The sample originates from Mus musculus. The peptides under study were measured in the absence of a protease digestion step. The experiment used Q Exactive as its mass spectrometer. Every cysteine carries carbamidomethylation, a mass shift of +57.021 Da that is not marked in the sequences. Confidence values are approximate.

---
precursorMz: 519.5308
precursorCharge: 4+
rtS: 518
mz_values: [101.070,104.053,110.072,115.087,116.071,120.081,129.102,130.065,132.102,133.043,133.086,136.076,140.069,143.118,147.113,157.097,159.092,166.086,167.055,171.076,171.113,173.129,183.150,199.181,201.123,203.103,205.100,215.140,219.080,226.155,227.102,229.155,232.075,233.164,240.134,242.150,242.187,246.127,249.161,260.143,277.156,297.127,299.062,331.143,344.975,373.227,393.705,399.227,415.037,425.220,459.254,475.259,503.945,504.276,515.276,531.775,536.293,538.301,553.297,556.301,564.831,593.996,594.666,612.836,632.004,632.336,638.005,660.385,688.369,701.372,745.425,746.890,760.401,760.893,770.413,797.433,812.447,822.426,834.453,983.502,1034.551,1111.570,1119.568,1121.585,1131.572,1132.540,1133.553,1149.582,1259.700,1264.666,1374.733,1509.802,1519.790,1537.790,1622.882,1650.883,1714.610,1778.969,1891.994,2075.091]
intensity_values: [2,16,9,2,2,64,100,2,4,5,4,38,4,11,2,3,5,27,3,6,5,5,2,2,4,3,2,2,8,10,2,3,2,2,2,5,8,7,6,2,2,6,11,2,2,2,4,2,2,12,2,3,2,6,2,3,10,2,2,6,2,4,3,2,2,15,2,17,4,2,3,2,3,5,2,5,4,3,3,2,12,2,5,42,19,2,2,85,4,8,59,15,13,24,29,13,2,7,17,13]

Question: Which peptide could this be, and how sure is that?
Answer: DMLNRRYLSPKYIKMF 99%

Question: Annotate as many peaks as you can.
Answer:
b9 1149.582
imm. F 120.081
b11 1374.733
a9 1121.585
imm. Y 136.076
a13 1622.882
y1 166.086
b12 1537.790
b9-H2O 1131.572
b15-H2O 1891.994
imm. M 104.053
a12 1509.802
precursor 2075.091
b13 1650.883
b12-H2O 1519.790
y3 425.220
internal PK 226.155
internal YIKM 536.293
a2 219.080
internal IK 242.187
b14 1778.969
y2 297.127
internal LS-CO 173.129
b12-NH3(2+) 760.893
b6(2+) 393.705
y6-NH3 812.447
internal LS 201.123
b8(2+) 531.775
b12-H2O(2+) 760.401
y5 701.372
y4 538.301
internal KM 260.143
precursor-NH3(4+) 515.276
b9-NH3 1132.540
internal IKM 373.227
y6(3+) 277.156

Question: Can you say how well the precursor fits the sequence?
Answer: The calculated m/z equals 519.5287; accordingly, the error equals +4.1 ppm.

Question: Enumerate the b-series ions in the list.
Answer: b6, b8, b9, b11, b12, b13 and b14.

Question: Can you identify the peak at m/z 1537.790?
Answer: m/z 1537.790, ion b12, the first 12 residues (DMLNRRYLSPKY), charge 1+.